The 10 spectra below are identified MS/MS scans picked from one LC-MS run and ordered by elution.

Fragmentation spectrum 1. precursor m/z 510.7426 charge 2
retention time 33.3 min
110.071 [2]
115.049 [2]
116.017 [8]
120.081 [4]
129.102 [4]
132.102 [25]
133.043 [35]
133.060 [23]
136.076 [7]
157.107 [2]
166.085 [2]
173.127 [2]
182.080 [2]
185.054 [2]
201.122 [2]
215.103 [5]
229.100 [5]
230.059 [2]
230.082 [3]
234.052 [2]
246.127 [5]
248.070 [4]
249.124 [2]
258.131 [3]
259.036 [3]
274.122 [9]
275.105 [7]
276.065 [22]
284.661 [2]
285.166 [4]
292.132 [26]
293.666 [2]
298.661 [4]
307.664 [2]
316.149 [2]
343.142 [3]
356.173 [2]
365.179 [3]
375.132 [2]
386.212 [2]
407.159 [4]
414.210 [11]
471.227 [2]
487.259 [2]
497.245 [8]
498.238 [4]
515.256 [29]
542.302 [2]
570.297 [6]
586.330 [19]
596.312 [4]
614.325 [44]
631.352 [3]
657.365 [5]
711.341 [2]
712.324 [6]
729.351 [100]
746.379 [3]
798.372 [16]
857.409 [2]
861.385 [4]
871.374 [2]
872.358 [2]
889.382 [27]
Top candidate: RQETVDC(cam)L
Confidence: 0.99
Annotated peaks: [(132.102, "y1"), (133.043, "Imm-C(cam)"), (173.127, "internal-TV-CO"), (201.122, "internal-TV"), (215.103, "internal-VD"), (248.070, "internal-DC(cam)-CO"), (249.124, "b4-H2O(2+)"), (258.131, "b4(2+)"), (274.122, "y2-H2O"), (276.065, "internal-DC(cam)"), (285.166, "b2"), (292.132, "y2"), (298.661, "b5-H2O(2+)"), (307.664, "b5(2+)"), (316.149, "internal-TVD"), (356.173, "b6-H2O(2+)"), (365.179, "b6(2+)"), (375.132, "internal-VDC(cam)"), (386.212, "a3"), (407.159, "y3"), (414.210, "b3"), (487.259, "a4"), (497.245, "b4-H2O"), (515.256, "b4"), (586.330, "a5"), (596.312, "b5-H2O"), (614.325, "b5"), (711.341, "b6-H2O"), (712.324, "b6-NH3"), (729.351, "b6"), (861.385, "a7"), (871.374, "b7-H2O"), (872.358, "b7-NH3"), (889.382, "b7")]

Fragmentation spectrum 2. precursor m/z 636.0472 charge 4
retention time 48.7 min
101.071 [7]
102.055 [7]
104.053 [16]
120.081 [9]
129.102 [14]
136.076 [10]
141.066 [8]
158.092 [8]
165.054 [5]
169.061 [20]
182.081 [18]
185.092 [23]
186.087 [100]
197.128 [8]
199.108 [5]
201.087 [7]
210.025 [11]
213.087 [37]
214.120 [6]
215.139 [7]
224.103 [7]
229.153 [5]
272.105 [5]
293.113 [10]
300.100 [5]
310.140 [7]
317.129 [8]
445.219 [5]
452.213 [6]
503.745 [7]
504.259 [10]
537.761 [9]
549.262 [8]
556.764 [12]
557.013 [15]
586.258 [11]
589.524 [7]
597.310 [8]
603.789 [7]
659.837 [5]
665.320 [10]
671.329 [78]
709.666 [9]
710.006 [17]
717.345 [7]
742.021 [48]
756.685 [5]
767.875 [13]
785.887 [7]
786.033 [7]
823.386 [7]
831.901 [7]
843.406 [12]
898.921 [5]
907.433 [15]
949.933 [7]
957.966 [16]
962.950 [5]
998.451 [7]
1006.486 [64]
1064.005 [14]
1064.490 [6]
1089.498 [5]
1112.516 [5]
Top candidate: ANMPDPTQDEVRGDGEEGERKPL picked at isotope +1
Confidence: 0.90
Annotated peaks: [(101.071, "Imm-Q"), (102.055, "Imm-E"), (104.053, "Imm-M"), (158.092, "a2"), (169.061, "b2-NH3"), (185.092, "internal-PD-CO"), (186.087, "b2"), (199.108, "internal-PT"), (213.087, "internal-PD"), (229.153, "y2"), (300.100, "b3-NH3"), (310.140, "internal-PDP"), (317.129, "b3"), (556.764, "y10-NH3(2+)"), (589.524, "y21(4+)"), (671.329, "y18(3+)"), (709.666, "y19(3+)"), (710.006, "y19(3+) isotope"), (742.021, "y20(3+)"), (785.887, "y14(2+)"), (843.406, "y15(2+)"), (898.921, "y16-NH3(2+)"), (907.433, "y16(2+)"), (957.966, "y17(2+)"), (1006.486, "y18(2+)"), (1064.005, "y19(2+)"), (1112.516, "y20(2+)")]

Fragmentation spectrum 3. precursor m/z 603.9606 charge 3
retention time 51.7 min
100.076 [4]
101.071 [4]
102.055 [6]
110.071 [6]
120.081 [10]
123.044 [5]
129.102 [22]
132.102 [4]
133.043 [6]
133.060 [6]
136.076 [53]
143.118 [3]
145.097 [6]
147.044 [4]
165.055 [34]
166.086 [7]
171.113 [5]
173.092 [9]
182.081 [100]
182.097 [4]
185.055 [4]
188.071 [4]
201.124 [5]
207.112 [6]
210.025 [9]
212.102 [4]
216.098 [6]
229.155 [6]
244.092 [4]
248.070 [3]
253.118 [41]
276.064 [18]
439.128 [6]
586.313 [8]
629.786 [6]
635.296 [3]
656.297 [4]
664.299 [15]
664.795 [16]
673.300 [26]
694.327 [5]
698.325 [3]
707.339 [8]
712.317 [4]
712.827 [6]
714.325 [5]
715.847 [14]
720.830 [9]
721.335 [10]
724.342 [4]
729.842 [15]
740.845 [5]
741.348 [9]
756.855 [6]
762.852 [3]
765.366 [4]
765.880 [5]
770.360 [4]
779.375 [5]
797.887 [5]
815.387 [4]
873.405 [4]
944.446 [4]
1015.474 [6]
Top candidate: ATGN(deam)DRKEAAENSLVAY
Confidence: 0.85
Annotated peaks: [(102.055, "Imm-E"), (136.076, "Imm-Y"), (143.118, "internal-VA-CO"), (145.097, "a2"), (171.113, "internal-VA"), (173.092, "b2"), (182.081, "y1"), (201.124, "internal-SL"), (212.102, "b3-H2O"), (216.098, "internal-EN-CO"), (244.092, "internal-EN"), (253.118, "y2"), (629.786, "b12(2+)"), (664.299, "b13-H2O(2+)"), (664.795, "b13-NH3(2+)"), (673.300, "b13(2+)"), (720.830, "b14-H2O(2+)"), (721.335, "b14-NH3(2+)"), (729.842, "b14(2+)"), (779.375, "b15(2+)"), (873.405, "b8"), (944.446, "b9"), (1015.474, "b10")]

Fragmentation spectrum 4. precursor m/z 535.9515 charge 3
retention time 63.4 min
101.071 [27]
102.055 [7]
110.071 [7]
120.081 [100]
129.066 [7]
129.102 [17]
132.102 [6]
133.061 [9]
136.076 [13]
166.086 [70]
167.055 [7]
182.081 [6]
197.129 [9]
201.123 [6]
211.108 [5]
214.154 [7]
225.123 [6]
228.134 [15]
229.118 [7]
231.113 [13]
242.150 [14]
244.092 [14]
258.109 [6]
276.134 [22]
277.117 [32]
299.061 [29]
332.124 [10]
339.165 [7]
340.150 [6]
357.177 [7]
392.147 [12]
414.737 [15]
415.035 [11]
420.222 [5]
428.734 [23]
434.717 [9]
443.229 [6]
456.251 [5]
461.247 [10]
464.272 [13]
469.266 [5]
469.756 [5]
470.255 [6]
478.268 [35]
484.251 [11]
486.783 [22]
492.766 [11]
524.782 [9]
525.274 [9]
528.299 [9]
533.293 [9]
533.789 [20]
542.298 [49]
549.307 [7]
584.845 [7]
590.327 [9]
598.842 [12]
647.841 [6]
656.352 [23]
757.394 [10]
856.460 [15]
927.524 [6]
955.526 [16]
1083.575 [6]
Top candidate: SRKQQEVVQIDQF picked at isotope +1
Confidence: 0.99
Annotated peaks: [(101.071, "Imm-Q"), (102.055, "Imm-E"), (120.081, "Imm-F"), (166.086, "y1"), (201.123, "internal-EV-CO"), (211.108, "internal-EV-H2O"), (214.154, "internal-QI-CO"), (228.134, "internal-VQ"), (229.118, "internal-EV"), (242.150, "internal-QI"), (244.092, "internal-DQ"), (258.109, "internal-QE"), (276.134, "y2-H2O"), (277.117, "y2-NH3"), (339.165, "internal-QEV-H2O"), (357.177, "internal-QEV"), (392.147, "y3-NH3"), (420.222, "b7-NH3(2+)"), (428.734, "b7(2+)"), (469.266, "b8-H2O(2+)"), (469.756, "b8-NH3(2+)"), (470.255, "b8-NH3(2+) isotope"), (478.268, "b8(2+)"), (533.293, "b9-H2O(2+)"), (533.789, "b9-NH3(2+)"), (542.298, "b9(2+)"), (590.327, "b10-NH3(2+)"), (598.842, "b10(2+)"), (647.841, "b11-NH3(2+)"), (656.352, "b11(2+)"), (757.394, "b6"), (856.460, "b7"), (955.526, "b8")]

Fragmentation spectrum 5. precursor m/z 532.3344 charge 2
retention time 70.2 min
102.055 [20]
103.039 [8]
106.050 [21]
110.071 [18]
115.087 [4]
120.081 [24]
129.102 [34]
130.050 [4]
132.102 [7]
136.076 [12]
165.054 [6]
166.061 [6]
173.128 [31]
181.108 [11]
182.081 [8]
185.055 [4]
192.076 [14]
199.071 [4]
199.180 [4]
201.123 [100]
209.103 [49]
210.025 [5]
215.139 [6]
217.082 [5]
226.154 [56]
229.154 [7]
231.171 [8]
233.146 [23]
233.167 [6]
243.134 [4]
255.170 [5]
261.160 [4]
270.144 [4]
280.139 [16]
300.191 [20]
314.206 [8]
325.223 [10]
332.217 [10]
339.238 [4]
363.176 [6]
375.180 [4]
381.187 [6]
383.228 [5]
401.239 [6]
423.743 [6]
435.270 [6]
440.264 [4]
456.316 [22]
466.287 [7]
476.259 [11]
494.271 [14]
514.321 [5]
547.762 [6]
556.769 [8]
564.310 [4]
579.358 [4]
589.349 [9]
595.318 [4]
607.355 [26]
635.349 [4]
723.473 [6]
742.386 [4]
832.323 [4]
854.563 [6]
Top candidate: AHATIIPKVL picked at isotope +1
Confidence: 0.90
Annotated peaks: [(110.071, "Imm-H"), (132.102, "y1"), (181.108, "a2"), (209.103, "b2"), (231.171, "y2"), (280.139, "b3"), (325.223, "internal-PKV"), (339.238, "internal-IPK"), (363.176, "b4-H2O"), (381.187, "b4"), (456.316, "y4"), (466.287, "b9(2+)"), (476.259, "b5-H2O"), (494.271, "b5"), (579.358, "a6"), (589.349, "b6-H2O"), (607.355, "b6"), (854.563, "y8")]

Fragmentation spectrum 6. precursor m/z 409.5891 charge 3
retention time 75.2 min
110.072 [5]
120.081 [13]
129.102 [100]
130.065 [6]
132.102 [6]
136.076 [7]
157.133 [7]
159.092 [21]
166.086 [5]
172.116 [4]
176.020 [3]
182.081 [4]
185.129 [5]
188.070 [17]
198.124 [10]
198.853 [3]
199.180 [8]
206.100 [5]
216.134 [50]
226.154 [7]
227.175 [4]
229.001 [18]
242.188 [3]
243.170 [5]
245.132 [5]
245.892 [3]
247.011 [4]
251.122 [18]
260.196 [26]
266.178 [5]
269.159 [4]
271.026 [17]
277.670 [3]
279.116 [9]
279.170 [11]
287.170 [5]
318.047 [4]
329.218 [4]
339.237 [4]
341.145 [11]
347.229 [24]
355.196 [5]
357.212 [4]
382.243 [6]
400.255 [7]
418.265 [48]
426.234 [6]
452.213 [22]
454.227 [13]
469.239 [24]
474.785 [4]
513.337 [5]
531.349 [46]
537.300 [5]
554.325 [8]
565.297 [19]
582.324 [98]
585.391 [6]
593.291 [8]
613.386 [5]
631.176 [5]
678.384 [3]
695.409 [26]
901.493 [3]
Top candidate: KPENLLLASKL picked at isotope +1
Confidence: 0.99
Annotated peaks: [(132.102, "y1"), (157.133, "internal-LA-CO"), (185.129, "internal-LA"), (198.124, "internal-SK-H2O"), (199.180, "internal-LL-CO"), (216.134, "internal-SK"), (226.154, "b2"), (227.175, "internal-LL"), (242.188, "y2-H2O"), (243.170, "y2-NH3"), (260.196, "y2"), (266.178, "y5(2+)"), (269.159, "internal-ASK-H2O"), (287.170, "internal-ASK"), (329.218, "y3-H2O"), (341.145, "internal-PEN"), (347.229, "y3"), (355.196, "b3"), (400.255, "y4-H2O"), (418.265, "y4"), (452.213, "b4-NH3"), (454.227, "internal-PENL"), (469.239, "b4"), (513.337, "y5-H2O"), (531.349, "y5"), (554.325, "a5"), (565.297, "b5-NH3"), (582.324, "b5"), (678.384, "b6-NH3"), (695.409, "b6")]

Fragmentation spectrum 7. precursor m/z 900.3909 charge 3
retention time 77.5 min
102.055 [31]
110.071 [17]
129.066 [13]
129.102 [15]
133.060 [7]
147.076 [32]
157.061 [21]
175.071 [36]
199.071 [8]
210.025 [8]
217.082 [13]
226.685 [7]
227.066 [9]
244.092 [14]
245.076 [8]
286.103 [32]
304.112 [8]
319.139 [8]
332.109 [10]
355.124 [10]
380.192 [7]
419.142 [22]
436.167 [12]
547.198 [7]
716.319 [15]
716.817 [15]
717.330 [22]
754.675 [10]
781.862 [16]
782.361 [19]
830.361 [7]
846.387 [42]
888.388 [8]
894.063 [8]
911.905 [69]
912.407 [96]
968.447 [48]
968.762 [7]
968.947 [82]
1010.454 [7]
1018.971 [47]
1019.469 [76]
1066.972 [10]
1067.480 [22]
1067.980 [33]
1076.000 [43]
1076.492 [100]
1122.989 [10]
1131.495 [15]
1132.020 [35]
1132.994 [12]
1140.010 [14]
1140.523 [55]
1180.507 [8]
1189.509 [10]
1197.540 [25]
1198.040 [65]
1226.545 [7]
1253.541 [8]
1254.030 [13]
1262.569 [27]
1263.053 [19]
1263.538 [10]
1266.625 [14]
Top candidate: SSEDQN(deam)TLMEESAEQAQRRDEML picked at isotope +1
Confidence: 0.85
Annotated peaks: [(102.055, "Imm-E"), (147.076, "a2"), (157.061, "b2-H2O"), (175.071, "b2"), (199.071, "internal-SE-H2O"), (217.082, "internal-SE"), (227.066, "internal-ED-H2O"), (244.092, "internal-DQ"), (245.076, "internal-ED"), (286.103, "b3-H2O"), (304.112, "b3"), (332.109, "internal-SED"), (419.142, "b4"), (547.198, "b5"), (717.330, "y12(2+)"), (781.862, "y13(2+)"), (782.361, "y13(2+) isotope"), (846.387, "y14(2+)"), (894.063, "parent-H2O(3+)"), (911.905, "y15(2+)"), (912.407, "y15(2+) isotope"), (968.447, "y16(2+)"), (968.947, "y16(2+) isotope"), (1010.454, "y17-NH3(2+)"), (1018.971, "y17(2+)"), (1019.469, "y17(2+) isotope"), (1067.480, "y18-H2O(2+)"), (1067.980, "y18-NH3(2+)"), (1076.492, "y18(2+)"), (1131.495, "y19-H2O(2+)"), (1132.020, "y19-NH3(2+)"), (1140.523, "y19(2+)"), (1189.509, "y20-NH3(2+)"), (1198.040, "y20(2+)"), (1253.541, "y21-H2O(2+)"), (1254.030, "y21-NH3(2+)"), (1262.569, "y21(2+)")]

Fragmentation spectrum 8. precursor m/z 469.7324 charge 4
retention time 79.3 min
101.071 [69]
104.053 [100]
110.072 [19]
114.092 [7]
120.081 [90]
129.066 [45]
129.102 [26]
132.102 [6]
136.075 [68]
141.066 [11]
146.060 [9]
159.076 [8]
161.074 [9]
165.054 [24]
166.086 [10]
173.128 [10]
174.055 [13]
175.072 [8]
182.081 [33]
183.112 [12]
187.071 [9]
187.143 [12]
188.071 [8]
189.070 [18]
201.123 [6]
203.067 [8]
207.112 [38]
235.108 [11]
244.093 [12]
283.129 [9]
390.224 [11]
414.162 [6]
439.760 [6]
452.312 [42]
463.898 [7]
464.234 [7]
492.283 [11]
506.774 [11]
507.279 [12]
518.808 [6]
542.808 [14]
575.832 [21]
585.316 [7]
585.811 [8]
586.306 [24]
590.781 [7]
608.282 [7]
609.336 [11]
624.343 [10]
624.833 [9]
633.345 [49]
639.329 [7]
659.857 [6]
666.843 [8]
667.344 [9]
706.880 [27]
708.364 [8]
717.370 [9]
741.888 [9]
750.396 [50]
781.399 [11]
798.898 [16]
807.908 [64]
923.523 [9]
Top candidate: MGADSFDNIKRKLDTY picked at isotope +2
Confidence: 0.99
Annotated peaks: [(101.071, "internal-GA-CO"), (104.053, "Imm-M"), (120.081, "Imm-F"), (129.066, "internal-GA"), (136.075, "Imm-Y"), (159.076, "internal-AD-CO"), (161.074, "a2"), (175.072, "internal-DS-CO"), (182.081, "y1"), (187.071, "internal-AD"), (189.070, "b2"), (203.067, "internal-DS"), (207.112, "internal-SF-CO"), (235.108, "internal-SF"), (244.093, "internal-GAD"), (283.129, "y2"), (518.808, "y8(2+)"), (575.832, "y9(2+)"), (624.343, "y10-H2O(2+)"), (624.833, "y10-NH3(2+)"), (633.345, "y10(2+)"), (639.329, "y5"), (706.880, "y11(2+)"), (741.888, "y12-NH3(2+)"), (750.396, "y12(2+)"), (798.898, "y13-H2O(2+)"), (807.908, "y13(2+)"), (923.523, "y7")]

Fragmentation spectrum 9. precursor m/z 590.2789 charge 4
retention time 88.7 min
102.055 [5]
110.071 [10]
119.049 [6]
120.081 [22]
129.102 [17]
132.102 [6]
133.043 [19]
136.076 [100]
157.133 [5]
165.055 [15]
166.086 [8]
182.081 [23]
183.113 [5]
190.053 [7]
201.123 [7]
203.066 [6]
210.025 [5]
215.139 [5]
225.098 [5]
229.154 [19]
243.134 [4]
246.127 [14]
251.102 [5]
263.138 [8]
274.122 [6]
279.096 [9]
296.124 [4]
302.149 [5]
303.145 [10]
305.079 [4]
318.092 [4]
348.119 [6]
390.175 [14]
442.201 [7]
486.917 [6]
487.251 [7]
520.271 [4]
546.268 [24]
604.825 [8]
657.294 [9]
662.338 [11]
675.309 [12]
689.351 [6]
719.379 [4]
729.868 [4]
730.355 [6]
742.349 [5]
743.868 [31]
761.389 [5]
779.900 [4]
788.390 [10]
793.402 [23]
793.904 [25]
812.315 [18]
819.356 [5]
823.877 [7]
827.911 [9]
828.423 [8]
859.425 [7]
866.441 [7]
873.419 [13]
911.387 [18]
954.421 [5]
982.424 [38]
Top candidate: ARKDTFFKDVDYVC(cam)ISDNY picked at isotope +2
Confidence: 0.99
Annotated peaks: [(120.081, "Imm-F"), (133.043, "Imm-C(cam)"), (136.076, "Imm-Y"), (182.081, "y1"), (279.096, "y2-NH3"), (296.124, "y2"), (604.825, "b10(2+)"), (662.338, "b11(2+)"), (719.379, "b6"), (743.868, "b12(2+)"), (793.402, "b13(2+)"), (793.904, "b13(2+) isotope"), (819.356, "y13(2+)"), (873.419, "b14(2+)")]

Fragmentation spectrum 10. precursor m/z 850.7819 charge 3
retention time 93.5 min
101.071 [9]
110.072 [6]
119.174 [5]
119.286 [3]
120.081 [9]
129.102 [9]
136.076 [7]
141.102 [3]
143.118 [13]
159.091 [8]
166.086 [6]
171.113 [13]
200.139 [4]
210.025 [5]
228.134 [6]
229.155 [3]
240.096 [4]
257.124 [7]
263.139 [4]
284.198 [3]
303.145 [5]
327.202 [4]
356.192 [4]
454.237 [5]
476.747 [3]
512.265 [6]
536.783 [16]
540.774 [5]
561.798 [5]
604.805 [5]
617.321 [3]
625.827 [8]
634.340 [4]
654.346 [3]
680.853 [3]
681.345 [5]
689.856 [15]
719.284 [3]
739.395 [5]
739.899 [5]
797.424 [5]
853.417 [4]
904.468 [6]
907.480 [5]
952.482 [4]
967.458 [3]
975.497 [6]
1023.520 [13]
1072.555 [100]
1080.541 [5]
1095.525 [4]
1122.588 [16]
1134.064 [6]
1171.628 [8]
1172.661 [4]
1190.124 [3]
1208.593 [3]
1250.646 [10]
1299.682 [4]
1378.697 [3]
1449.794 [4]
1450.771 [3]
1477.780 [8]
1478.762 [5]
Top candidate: AVLGGERGGPEVQQVPAGERPLWF picked at isotope +1
Confidence: 0.90
Annotated peaks: [(101.071, "Imm-Q"), (120.081, "Imm-F"), (143.118, "a2"), (159.091, "Imm-W"), (166.086, "y1"), (171.113, "b2"), (200.139, "internal-VQ-CO"), (228.134, "internal-VQ"), (257.124, "internal-QQ"), (284.198, "b3"), (327.202, "internal-VLGG"), (356.192, "internal-VQQ"), (512.265, "b11(2+)"), (536.783, "y9(2+)"), (561.798, "b12(2+)"), (617.321, "b13-NH3(2+)"), (625.827, "b13(2+)"), (680.853, "b14-H2O(2+)"), (681.345, "b14-NH3(2+)"), (689.856, "b14(2+)"), (739.395, "b15(2+)"), (739.899, "b15(2+) isotope"), (797.424, "b9"), (904.468, "y7"), (975.497, "y8"), (1023.520, "b11"), (1072.555, "y9"), (1122.588, "b12"), (1171.628, "y10"), (1190.124, "y22(2+)"), (1250.646, "b13"), (1299.682, "y11"), (1378.697, "b14"), (1477.780, "b15")]

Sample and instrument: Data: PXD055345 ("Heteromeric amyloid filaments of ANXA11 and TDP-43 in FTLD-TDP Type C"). organism=Homo sapiens. The proteins were cleaved with chymotrypsin. Fragmentation was carried out by HCD, with Q Exactive Plus as the instrument.